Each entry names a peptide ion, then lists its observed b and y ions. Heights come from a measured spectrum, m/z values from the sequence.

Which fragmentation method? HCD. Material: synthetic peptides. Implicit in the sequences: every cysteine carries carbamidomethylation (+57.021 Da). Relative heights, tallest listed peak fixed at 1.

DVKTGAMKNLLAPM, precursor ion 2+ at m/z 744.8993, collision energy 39
pic 150.058 / 0.030 = y1, pic 215.103 / 0.020 = b2, pic 247.111 / 1.000 = y2, pic 318.148 / 0.080 = y3, pic 343.198 / 0.010 = b3, pic 444.245 / 0.050 = b4, pic 473.245 / 0.020 = b9^2+, pic 501.267 / 0.010 = b5, pic 572.304 / 0.030 = b6, pic 703.344 / 0.020 = b7
pic 831.439 / 0.020 = b8, pic 945.482 / 0.010 = b9, pic 1058.566 / 0.020 = b10, pic 1171.650 / 0.010 = b11, pic 1242.688 / 0.020 = b12

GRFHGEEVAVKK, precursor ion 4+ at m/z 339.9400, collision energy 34
pic 147.113 / 0.210 = y1, pic 187.642 / 0.020 = y3^2+, pic 214.130 / 0.100 = b2, pic 223.160 / 0.020 = y4^2+, pic 249.632 / 0.320 = b4^2+, pic 275.208 / 0.390 = y2, pic 278.143 / 0.450 = b5^2+, pic 342.664 / 1.000 = b6^2+, pic 361.198 / 0.050 = b3, pic 374.276 / 0.140 = y3
pic 407.186 / 0.980 = b7^2+, pic 445.313 / 0.200 = y4, pic 456.720 / 0.090 = b8^2+, pic 492.238 / 0.020 = b9^2+, pic 498.257 / 0.310 = b4, pic 544.382 / 0.020 = y5, pic 555.279 / 0.160 = b5, pic 673.424 / 0.020 = y6, pic 684.321 / 0.250 = b6, pic 813.364 / 0.310 = b7
pic 912.432 / 0.030 = b8

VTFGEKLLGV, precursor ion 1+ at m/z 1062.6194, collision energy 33
pic 201.123 / 0.090 = b2, pic 288.192 / 0.030 = y3, pic 405.213 / 0.110 = b4, pic 529.371 / 0.200 = y5, pic 534.256 / 0.320 = b5, pic 662.351 / 0.290 = b6, pic 715.435 / 0.050 = y7, pic 775.435 / 1.000 = b7, pic 862.503 / 0.050 = y8, pic 888.519 / 0.380 = b8
pic 945.540 / 0.060 = b9, pic 963.551 / 0.050 = y9

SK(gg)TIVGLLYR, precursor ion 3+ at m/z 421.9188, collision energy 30
pic 175.119 / 0.160 = y1, pic 330.177 / 0.080 = b2, pic 338.182 / 0.310 = y2, pic 431.225 / 0.170 = b3, pic 451.266 / 0.490 = y3, pic 544.309 / 0.200 = b4, pic 545.319 / 0.040 = b9^2+, pic 564.350 / 0.110 = y4, pic 621.372 / 1.000 = y5, pic 700.399 / 0.130 = b6
pic 720.440 / 0.210 = y6, pic 813.483 / 0.020 = b7

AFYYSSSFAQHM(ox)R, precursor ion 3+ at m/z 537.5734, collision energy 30
pic 175.119 / 0.100 = y1, pic 219.113 / 0.700 = b2, pic 322.154 / 0.130 = y2, pic 329.658 / 0.030 = y5^2+, pic 382.176 / 0.130 = b3, pic 403.192 / 0.100 = y6^2+, pic 446.708 / 0.150 = y7^2+, pic 459.213 / 0.280 = y3, pic 490.224 / 0.350 = y8^2+, pic 533.740 / 1.000 = y9^2+
pic 587.272 / 0.240 = y4, pic 615.272 / 0.840 = y10^2+, pic 658.309 / 0.350 = y5, pic 696.804 / 0.610 = y11^2+, pic 770.338 / 0.020 = y12^2+, pic 805.377 / 0.170 = y6, pic 892.409 / 0.200 = y7, pic 979.441 / 0.180 = y8, pic 1066.474 / 0.370 = y9, pic 1229.537 / 0.030 = y10

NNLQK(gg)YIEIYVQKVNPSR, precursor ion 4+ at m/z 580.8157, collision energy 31
pic 175.119 / 0.050 = y1, pic 229.093 / 0.320 = b2, pic 342.177 / 0.210 = b3, pic 350.709 / 0.050 = y6^2+, pic 356.690 / 0.010 = b5^2+, pic 359.204 / 0.190 = y3, pic 364.205 / 0.040 = y9^3+, pic 401.900 / 0.010 = y10^3+, pic 414.738 / 0.120 = y7^2+, pic 438.222 / 0.020 = b6^2+
pic 464.272 / 0.420 = y8^2+, pic 470.236 / 0.110 = b4, pic 473.247 / 0.220 = y4, pic 494.764 / 0.020 = b7^2+, pic 545.804 / 1.000 = y9^2+, pic 559.285 / 0.030 = b8^2+, pic 572.315 / 0.300 = y5, pic 602.346 / 0.540 = y10^2+, pic 617.676 / 0.060 = y14^3+, pic 654.686 / 0.190 = b15^3+
pic 660.362 / 0.080 = y15^3+, pic 666.867 / 0.880 = y11^2+, pic 687.037 / 0.020 = b16^3+, pic 698.057 / 0.110 = y16^3+, pic 700.410 / 0.310 = y6, pic 712.374 / 0.080 = b5, pic 723.409 / 0.350 = y12^2+, pic 736.071 / 0.030 = y17^3+, pic 804.941 / 0.180 = y13^2+, pic 828.469 / 0.270 = y7
pic 875.437 / 0.180 = b6, pic 926.010 / 0.050 = y14^2+, pic 927.537 / 0.140 = y8, pic 988.521 / 0.040 = b7, pic 1090.600 / 0.060 = y9, pic 1117.564 / 0.060 = b8

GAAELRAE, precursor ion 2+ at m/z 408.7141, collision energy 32
pic 129.066 / 0.370 = b2, pic 148.060 / 0.050 = y1, pic 200.103 / 0.090 = b3, pic 219.098 / 0.030 = y2, pic 329.146 / 0.020 = b4, pic 375.199 / 0.150 = y3, pic 488.283 / 1.000 = y4, pic 598.331 / 0.020 = b6, pic 617.325 / 0.620 = y5, pic 688.362 / 0.740 = y6

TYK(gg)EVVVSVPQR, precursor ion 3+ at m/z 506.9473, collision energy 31
pic 175.119 / 0.100 = y1, pic 200.619 / 0.140 = y3^2+, pic 250.153 / 0.020 = y4^2+, pic 265.118 / 0.040 = b2, pic 303.178 / 0.020 = y2, pic 343.203 / 0.010 = y6^2+, pic 368.187 / 0.050 = b5^2+, pic 400.230 / 1.000 = y3, pic 417.721 / 0.030 = b6^2+, pic 467.256 / 0.010 = b7^2+
pic 499.299 / 0.160 = y4, pic 507.256 / 0.090 = b3, pic 586.331 / 0.980 = y5, pic 627.862 / 0.020 = y10^2+, pic 636.299 / 0.060 = b4, pic 685.399 / 0.510 = y6, pic 735.367 / 0.270 = b5, pic 784.468 / 0.070 = y7, pic 834.436 / 0.280 = b6, pic 883.536 / 0.010 = y8
pic 933.504 / 0.030 = b7, pic 1020.536 / 0.030 = b8